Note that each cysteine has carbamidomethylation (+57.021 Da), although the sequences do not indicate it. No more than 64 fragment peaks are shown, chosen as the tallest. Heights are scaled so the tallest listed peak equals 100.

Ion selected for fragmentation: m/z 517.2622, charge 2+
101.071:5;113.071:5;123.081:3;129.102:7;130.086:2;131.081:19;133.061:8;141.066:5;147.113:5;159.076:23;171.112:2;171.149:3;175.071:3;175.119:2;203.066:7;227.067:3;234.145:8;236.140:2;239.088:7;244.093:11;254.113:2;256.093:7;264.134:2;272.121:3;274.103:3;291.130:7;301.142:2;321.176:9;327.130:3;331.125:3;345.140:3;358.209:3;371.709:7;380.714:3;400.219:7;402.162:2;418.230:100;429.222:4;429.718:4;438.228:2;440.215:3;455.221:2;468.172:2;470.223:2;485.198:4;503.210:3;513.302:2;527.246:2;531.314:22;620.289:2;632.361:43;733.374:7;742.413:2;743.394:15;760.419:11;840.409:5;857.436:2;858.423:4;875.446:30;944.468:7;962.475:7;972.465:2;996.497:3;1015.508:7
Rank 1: ASDQTLPSSK
P(correct): 0.99
Modified residues: none
Elemental formula: C42H72N12O18
Calculated monoisotopic mass: 1032.5088 Da
Precursor mass error: +1.1 ppm
Share of listed intensity explained: 82%
Bond coverage: 9 of 9
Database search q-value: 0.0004
Precursor neutral mass: 1032.510 Da
Residues the ladder does not order: none
Peak labels: 101.071 -> imm. Q, 129.102 -> y1-H2O, 130.086 -> y1-NH3, 131.081 -> a2, 141.066 -> b2-H2O, 147.113 -> y1, 159.076 -> b2, 175.071 -> internal-SS, 203.066 -> internal-SD, 234.145 -> y2, 244.093 -> internal-DQ, 256.093 -> b3-H2O, 274.103 -> b3, 321.176 -> y3, 327.130 -> internal-DQT-H2O, 331.125 -> internal-SDQ, 345.140 -> internal-DQT, 371.709 -> y7-H2O(2+), 380.714 -> y7(2+), 400.219 -> y4-H2O, 402.162 -> b4, 418.230 -> y4, 429.222 -> y8-H2O(2+), 429.718 -> y8-NH3(2+), 438.228 -> y8(2+), 485.198 -> b5-H2O, 503.210 -> b5, 513.302 -> y5-H2O, 531.314 -> y5, 632.361 -> y6, 742.413 -> y7-H2O, 743.394 -> y7-NH3, 760.419 -> y7, 857.436 -> y8-H2O, 858.423 -> y8-NH3, 875.446 -> y8, 944.468 -> y9-H2O, 962.475 -> y9

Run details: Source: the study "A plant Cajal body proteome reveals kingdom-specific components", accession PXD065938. Biological source: Nicotiana benthamiana. Experimental condition: material: leaf nuclear fractions and isolated Cajal bodies; extract: fluorescence-activated sorted nuclei and particles, crosslink reversed; method: label-free, Orbitrap Exploris 480, top20 HCD; pooled peak list. Digestion protease: trypsin. Fragment peaks have been charge-reduced to 1+ wherever their charge could be determined.